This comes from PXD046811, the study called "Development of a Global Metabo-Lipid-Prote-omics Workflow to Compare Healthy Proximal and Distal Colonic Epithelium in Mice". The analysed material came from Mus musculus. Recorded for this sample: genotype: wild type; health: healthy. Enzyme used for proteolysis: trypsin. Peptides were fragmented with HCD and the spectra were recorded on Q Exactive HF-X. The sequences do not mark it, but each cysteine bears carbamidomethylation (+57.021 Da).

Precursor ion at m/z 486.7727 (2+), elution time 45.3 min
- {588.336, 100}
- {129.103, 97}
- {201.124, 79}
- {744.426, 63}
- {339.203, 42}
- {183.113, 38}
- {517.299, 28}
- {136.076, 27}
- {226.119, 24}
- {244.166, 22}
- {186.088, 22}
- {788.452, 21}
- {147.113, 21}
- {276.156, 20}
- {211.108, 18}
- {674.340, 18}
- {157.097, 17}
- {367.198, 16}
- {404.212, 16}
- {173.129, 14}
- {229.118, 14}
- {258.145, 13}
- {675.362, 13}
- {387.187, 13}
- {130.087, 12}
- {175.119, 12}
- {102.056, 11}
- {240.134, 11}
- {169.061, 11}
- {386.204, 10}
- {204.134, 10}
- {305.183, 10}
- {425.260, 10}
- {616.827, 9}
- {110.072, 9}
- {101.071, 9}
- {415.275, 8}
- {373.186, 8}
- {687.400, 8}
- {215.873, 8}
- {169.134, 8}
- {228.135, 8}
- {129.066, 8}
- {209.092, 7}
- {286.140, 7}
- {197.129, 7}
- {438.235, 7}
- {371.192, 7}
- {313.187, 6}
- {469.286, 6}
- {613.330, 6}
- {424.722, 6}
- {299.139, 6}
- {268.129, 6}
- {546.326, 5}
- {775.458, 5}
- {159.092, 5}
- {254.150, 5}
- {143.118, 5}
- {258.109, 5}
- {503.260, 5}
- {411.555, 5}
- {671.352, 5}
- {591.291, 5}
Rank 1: EVGVALQEK
Confidence: 0.99
Monoisotopic mass: 971.5288 Da
Error: +2.1 ppm
Explained intensity: 58%
Bond coverage: 7 of 8
Protein: Aldo-keto reductase family 1 member B1 (Akr1b1, P45376)
Location: 54-62
Protein's organism: Mus musculus
Observed mass: 971.531 Da
Order not shown by the fragments: E1-V2
Labelled peaks:
- {588.336, 100} y5
- {129.103, 97} y1-H2O
- {201.124, 79} a2
- {744.426, 63} y7
- {339.203, 42} unassigned
- {183.113, 38} unassigned
- {517.299, 28} y4
- {136.076, 27} unassigned
- {226.119, 24} unassigned
- {244.166, 22} unassigned
- {186.088, 22} unassigned
- {788.452, 21} unassigned
- {147.113, 21} y1
- {276.156, 20} y2
- {211.108, 18} b2-H2O
- {674.340, 18} unassigned
- {157.097, 17} int. VG
- {367.198, 16} b4-H2O
- {404.212, 16} y3
- {173.129, 14} unassigned
- {229.118, 14} b2
- {258.145, 13} a3
- {675.362, 13} unassigned
- {387.187, 13} y3-NH3
- {130.087, 12} y1-NH3
- {175.119, 12} unassigned
- {102.056, 11} a1
- {240.134, 11} unassigned
- {169.061, 11} unassigned
- {386.204, 10} y3-H2O
- {204.134, 10} unassigned
- {305.183, 10} unassigned
- {425.260, 10} unassigned
- {616.827, 9} unassigned
- {110.072, 9} unassigned
- {101.071, 9} Imm-Q
- {415.275, 8} unassigned
- {373.186, 8} unassigned
- {687.400, 8} y6
- {215.873, 8} unassigned
- {169.134, 8} unassigned
- {228.135, 8} int. GVA
- {129.066, 8} unassigned
- {209.092, 7} unassigned
- {286.140, 7} b3
- {197.129, 7} unassigned
- {438.235, 7} b5-H2O
- {371.192, 7} int. LQE
- {313.187, 6} int. ALQ
- {469.286, 6} unassigned
- {613.330, 6} unassigned
- {424.722, 6} unassigned
- {299.139, 6} unassigned
- {268.129, 6} b3-H2O
- {546.326, 5} unassigned
- {775.458, 5} unassigned
- {159.092, 5} unassigned
- {254.150, 5} unassigned
- {143.118, 5} unassigned
- {258.109, 5} int. QE
- {503.260, 5} unassigned
- {411.555, 5} unassigned
- {671.352, 5} unassigned
- {591.291, 5} unassigned